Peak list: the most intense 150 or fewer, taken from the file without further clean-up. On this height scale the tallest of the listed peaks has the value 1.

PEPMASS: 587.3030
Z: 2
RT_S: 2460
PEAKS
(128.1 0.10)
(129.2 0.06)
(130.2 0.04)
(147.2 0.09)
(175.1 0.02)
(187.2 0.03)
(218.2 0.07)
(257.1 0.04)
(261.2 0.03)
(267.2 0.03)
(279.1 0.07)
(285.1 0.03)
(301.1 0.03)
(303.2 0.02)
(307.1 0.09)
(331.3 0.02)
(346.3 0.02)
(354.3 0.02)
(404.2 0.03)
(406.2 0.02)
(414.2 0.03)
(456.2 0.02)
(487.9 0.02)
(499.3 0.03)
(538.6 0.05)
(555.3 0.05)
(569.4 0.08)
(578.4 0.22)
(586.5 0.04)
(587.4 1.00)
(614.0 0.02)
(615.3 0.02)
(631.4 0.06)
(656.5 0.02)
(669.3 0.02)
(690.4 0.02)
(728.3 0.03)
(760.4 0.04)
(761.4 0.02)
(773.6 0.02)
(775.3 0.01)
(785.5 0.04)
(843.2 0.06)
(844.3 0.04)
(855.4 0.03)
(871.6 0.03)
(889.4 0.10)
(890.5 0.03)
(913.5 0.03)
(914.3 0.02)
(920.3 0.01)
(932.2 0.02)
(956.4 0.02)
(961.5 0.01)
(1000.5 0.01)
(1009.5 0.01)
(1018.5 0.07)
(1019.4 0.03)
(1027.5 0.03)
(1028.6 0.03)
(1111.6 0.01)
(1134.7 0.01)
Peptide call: [+42.0106]-IEEELGDKAK
Match confidence: 0.80
Other candidates: none close
Fragment matches: precursor-H2O(2+) = 578.4, y8 = 889.4, a1 = 128.1, y1 = 147.2, y2 = 218.2, y9 = 1018.5, y6 = 631.4, a2 = 257.1, y7 = 760.4, b3 = 414.2, b2-H2O = 267.2, b2 = 285.1, y9 13C = 1019.4, b9 = 1027.5, y8 13C = 890.5, y3 = 346.3, b8 = 956.4, y7 13C = 761.4, y9-H2O = 1000.5, b9-H2O = 1009.5

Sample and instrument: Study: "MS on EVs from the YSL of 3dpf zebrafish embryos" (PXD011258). The sample originates from Danio rerio. The proteins underwent trypsin digestion. Instrument: LTQ Orbitrap; fragmentation: HCD. Expect fragment mass errors of up to 0.5 m/z.